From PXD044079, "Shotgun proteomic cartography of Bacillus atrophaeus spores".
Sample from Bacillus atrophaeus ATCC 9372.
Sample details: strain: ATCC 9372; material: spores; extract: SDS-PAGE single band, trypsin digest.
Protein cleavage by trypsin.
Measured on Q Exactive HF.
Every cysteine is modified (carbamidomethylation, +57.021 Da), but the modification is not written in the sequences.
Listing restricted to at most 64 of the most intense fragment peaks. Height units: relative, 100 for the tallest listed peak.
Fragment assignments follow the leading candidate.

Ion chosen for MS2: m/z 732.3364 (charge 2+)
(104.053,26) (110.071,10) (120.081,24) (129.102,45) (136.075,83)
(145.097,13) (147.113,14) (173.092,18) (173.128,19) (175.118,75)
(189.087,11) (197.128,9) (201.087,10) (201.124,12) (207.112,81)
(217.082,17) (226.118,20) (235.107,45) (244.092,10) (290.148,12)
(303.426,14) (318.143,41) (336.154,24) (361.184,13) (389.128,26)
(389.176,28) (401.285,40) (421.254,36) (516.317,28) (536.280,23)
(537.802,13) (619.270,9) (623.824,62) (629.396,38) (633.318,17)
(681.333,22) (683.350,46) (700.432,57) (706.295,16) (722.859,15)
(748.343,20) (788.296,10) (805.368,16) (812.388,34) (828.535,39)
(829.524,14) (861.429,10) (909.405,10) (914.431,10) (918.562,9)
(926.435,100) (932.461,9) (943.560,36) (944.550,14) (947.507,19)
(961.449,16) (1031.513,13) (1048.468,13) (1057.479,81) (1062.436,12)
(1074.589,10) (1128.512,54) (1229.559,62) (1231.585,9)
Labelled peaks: 175.118 [y1+ +R], 421.254 [y3+ +FV], 536.280 [y4+ +D], 683.350 [y5+ +F], 812.388 [y6+ +E], 926.435 [y7+ +N], 1057.479 [y8+ +M], 1128.512 [y9+ +A], 1229.559 [y10+ +T], 235.107 [b2+ +AY], 336.154 [b3+ +T], 909.405 [y7-NH3+], 318.143 [b3-H2O+], 207.112 [a2+], 145.097 [int(TA-CO)], 173.092 [int(TA)], 244.092 [int(NE)], 104.053 [imm M], 120.081 [imm F], 136.075 [imm Y]
Best candidate: AYTAMNEFDFVR
Estimated confidence: 0.99
PTMs: none
Precursor mass error: +2.1 ppm
Intensity explained: 51%
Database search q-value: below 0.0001
From protein: Hydrolase (BATR1942_05040, A0ABN3ZAX2)
Species: Bacillus atrophaeus
Precursor neutral mass: 1462.658 Da